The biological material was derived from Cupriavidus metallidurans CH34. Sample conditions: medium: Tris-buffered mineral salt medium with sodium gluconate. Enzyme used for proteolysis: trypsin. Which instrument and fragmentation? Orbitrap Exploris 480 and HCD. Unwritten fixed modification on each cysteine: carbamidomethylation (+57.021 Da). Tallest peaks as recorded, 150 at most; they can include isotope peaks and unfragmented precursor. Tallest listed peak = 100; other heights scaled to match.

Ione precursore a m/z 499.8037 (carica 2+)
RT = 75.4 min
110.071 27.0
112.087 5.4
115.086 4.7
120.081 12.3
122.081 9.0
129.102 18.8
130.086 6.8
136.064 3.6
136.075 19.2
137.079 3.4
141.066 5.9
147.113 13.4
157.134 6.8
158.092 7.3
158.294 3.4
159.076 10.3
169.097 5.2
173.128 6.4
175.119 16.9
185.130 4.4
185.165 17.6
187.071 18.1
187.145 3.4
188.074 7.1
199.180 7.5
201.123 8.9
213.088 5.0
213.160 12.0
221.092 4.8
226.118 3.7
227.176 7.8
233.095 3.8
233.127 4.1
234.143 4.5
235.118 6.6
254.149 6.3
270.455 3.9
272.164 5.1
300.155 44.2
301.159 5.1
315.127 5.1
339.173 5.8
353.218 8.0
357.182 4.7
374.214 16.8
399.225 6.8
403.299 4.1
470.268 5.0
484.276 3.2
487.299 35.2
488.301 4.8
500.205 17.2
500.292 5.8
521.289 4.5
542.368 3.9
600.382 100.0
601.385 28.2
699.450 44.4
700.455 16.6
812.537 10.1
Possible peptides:
* ADLVLLQAR	0.99
Mods: none
Theoretical neutral mass: 997.5920 Da
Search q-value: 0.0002
Taxon: Cupriavidus metallidurans
Measured neutral mass: 997.593 Da
Marked peaks: 175.119 y1, 374.214 y3, 487.299 y4, 600.382 y5, 699.450 y6, 812.537 y7, 187.071 b2, 300.155 b3, 399.225 b4, 158.092 y1-NH3, 470.268 y4-NH3, 159.076 a2, 272.164 a3, 185.165 LV-CO internal, 199.180 LL-CO internal, 213.160 LV internal, 227.176 LL internal, 112.087 immonium R-NH3, 301.159 b3 isotope, 488.301 y4 isotope, 601.385 y5 isotope, 700.455 y6 isotope